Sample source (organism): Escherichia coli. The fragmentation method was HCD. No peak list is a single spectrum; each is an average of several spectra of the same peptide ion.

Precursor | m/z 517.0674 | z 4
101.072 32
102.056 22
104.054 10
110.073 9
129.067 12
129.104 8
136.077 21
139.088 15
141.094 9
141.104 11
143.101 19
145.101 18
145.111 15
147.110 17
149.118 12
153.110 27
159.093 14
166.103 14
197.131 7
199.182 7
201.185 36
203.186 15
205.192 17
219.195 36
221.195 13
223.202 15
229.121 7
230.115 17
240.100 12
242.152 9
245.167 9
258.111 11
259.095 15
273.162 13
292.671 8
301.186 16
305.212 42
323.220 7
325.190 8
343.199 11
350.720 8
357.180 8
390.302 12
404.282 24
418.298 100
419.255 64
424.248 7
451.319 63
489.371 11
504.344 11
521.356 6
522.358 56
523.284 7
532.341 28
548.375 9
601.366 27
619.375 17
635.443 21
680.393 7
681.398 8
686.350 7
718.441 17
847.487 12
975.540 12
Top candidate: [+304.2054]-NLSVEQLTQLIAK[+304.2054]
Probability: 99%
Elemental formula: C78[13C]14H161N23[15N]2O27 | Cleavages seen: 9 of 12 | Source protein: Potassium-transporting ATPase KdpC subunit (kdpC, P03961) | Protein positions: 149-161 | Order taken from the database: L7-L10
What each peak is:
immonium Q: 101.072
immonium E: 102.056
tag ion: 305.212
int QLT-H2O: 325.190
int QLT: 343.199
int VEQ: 357.180
b1: 419.255
y1: 451.319
a2: 504.344
y2: 522.358
b2: 532.341
b3-H2O: 601.366
b3: 619.375
y3: 635.443
b4: 718.441
b5: 847.487
b6: 975.540